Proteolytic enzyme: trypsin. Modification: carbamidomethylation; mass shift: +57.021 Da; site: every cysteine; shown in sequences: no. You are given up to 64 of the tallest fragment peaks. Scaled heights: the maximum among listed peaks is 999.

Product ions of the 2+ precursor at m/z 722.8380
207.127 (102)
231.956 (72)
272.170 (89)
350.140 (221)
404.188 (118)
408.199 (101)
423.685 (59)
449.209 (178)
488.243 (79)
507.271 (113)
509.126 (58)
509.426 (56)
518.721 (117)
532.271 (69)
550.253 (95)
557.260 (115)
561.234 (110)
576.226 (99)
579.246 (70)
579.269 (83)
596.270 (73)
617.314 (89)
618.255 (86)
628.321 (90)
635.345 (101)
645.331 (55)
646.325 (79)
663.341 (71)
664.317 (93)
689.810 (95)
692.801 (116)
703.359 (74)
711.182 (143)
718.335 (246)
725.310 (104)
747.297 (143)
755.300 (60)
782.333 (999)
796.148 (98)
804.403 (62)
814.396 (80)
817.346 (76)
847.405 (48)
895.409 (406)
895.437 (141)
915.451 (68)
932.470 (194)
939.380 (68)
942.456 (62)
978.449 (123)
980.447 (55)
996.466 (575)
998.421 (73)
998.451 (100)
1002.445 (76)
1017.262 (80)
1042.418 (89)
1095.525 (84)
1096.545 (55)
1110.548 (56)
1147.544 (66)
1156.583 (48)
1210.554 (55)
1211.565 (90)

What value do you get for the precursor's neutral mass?
1443.661 Da, where the mass equals 2 times (m/z − 1.00728).

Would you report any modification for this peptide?
Yes, oxidation on M12.

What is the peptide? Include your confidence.
SFDVTLGESTNM[Oxidation]K
Probability: 0.99
Not ruled out: nothing close

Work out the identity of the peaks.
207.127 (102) unknown
231.956 (72) unknown
272.170 (89) unknown
350.140 (221) b3
404.188 (118) unknown
408.199 (101) y3
423.685 (59) unknown
449.209 (178) b4
488.243 (79) unknown
507.271 (113) unknown
509.126 (58) unknown
509.426 (56) unknown
518.721 (117) unknown
532.271 (69) y5-CH4SO
550.253 (95) b5
557.260 (115) unknown
561.234 (110) unknown
576.226 (99) unknown
579.246 (70) y5-NH3
579.269 (83) unknown
596.270 (73) y5
617.314 (89) unknown
618.255 (86) unknown
628.321 (90) unknown
635.345 (101) unknown
645.331 (55) b6-H2O
646.325 (79) unknown
663.341 (71) b6
664.317 (93) unknown
689.810 (95) unknown
692.801 (116) unknown
703.359 (74) unknown
711.182 (143) unknown
718.335 (246) y7-CH4SO
725.310 (104) y6
747.297 (143) unknown
755.300 (60) unknown
782.333 (999) y7
796.148 (98) unknown
804.403 (62) unknown
814.396 (80) unknown
817.346 (76) unknown
847.405 (48) unknown
895.409 (406) y8
895.437 (141) unknown
915.451 (68) unknown
932.470 (194) y9-CH4SO
939.380 (68) unknown
942.456 (62) unknown
978.449 (123) y9-H2O
980.447 (55) unknown
996.466 (575) y9
998.421 (73) unknown
998.451 (100) unknown
1002.445 (76) unknown
1017.262 (80) unknown
1042.418 (89) unknown
1095.525 (84) y10
1096.545 (55) unknown
1110.548 (56) unknown
1147.544 (66) unknown
1156.583 (48) unknown
1210.554 (55) y11
1211.565 (90) unknown

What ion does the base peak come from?
The signal at m/z 782.333 is annotated y7: the last 7 residues (GESTNMK), charge 1+.

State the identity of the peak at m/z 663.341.
m/z 663.341 is labelled b6, which refers to the first 6 residues (SFDVTL), charge 1+.